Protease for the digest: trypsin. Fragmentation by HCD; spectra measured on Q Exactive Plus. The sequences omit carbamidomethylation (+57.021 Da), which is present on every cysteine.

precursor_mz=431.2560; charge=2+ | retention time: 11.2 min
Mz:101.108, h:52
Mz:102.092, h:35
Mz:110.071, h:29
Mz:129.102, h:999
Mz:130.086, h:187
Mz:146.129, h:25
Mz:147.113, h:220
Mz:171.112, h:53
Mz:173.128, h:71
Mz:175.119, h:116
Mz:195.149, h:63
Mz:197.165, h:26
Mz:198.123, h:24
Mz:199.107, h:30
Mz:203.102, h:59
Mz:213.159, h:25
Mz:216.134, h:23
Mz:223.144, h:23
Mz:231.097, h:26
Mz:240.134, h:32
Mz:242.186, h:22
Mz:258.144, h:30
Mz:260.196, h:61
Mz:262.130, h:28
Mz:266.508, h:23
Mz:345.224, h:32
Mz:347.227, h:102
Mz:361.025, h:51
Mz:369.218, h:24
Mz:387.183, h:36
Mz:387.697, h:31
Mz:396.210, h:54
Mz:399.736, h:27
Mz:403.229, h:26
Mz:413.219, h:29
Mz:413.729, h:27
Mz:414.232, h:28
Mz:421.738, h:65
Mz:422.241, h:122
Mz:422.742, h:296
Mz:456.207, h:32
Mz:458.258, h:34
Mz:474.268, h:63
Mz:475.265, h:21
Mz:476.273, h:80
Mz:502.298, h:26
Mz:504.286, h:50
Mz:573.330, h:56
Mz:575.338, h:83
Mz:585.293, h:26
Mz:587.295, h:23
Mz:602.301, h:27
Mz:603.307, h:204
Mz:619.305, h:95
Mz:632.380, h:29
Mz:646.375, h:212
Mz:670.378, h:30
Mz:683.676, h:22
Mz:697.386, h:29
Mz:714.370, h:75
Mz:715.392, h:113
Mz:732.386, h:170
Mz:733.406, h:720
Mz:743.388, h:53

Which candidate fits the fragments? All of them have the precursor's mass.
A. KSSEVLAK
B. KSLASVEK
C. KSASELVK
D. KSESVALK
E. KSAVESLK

Selected: E, KSAVESLK. In terms of matched b and y ions, the counts are 5 for A, 5 for B, 6 for C, 6 for D and 10 for E.

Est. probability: 0.99
Fragment annotation:
- a1, 101.11
- y1-18, 129.10
- y1-17, 130.09
- y1, 147.11
- internal AV, 171.11
- b2-18, 198.12
- b2-17, 199.11
- b2, 216.13
- y2-18, 242.19
- b5^2, 258.14
- y2, 260.20
- y3, 347.23
- internal SAVE, 387.18
- precursor-17^2, 422.74
- y4-18, 458.26
- y4, 476.27
- y5, 575.34
- y6, 646.38
- b7-18, 697.39
- b7, 715.39
- y7, 733.41